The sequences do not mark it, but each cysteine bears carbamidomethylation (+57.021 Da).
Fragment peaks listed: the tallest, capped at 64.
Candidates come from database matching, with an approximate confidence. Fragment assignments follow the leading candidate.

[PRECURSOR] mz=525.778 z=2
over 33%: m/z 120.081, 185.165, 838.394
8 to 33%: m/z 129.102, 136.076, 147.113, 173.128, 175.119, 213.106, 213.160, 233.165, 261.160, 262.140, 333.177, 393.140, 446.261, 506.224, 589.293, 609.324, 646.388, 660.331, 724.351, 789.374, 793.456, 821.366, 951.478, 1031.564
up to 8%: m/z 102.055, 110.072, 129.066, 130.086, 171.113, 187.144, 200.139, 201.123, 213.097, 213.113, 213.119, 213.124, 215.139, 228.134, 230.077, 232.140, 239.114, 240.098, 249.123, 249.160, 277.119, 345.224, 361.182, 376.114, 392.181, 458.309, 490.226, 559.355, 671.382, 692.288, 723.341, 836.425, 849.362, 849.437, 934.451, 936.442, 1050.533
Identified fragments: 147.113 [y1+ +K]; 262.140 [y2+ +D]; 333.177 [y3+ +A]; 446.261 [y4+ +L]; 609.324 [y5+ +Y]; 724.351 [y6+ +D]; 838.394 [y7+ +N]; 951.478 [y8+ +L]; 213.160 [b2+ +VL]; 129.102 [y1-H2O+]; 130.086 [y1-NH3+]; 821.366 [y7-NH3+]; 934.451 [y8-NH3+]; 185.165 [a2+]; 200.139 [int LN-CO]; 228.134 [int LN]; 230.077 [int ND]; 392.181 [int DYL]; 393.140 [int NDY]; 506.224 [int LNDY]; 136.076 [imm(Y)]
Top candidate: VLNDYLADK
Confidence: almost certain
Modified residues: none
Monoisotopic mass: 1049.5393 Da
Matched intensity: 56%
Bond coverage: 8 of 8
Source protein: Elongation factor 1-beta (EEF1B2, P24534)
Residues: 14-22
Measured neutral mass: 1049.541 Da
Order taken from the database: none

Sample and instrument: The sample was sourced from Homo sapiens. Experimental condition: strain: U2OS; material: cell lysate pull-down (bound fraction); extract: nanotrap immunoprecipitation. The peptides come from proteins digested with trypsin. MS instrument: Q Exactive HF. Fragment m/z values are singly charged equivalents where a charge could be assigned, and as recorded otherwise.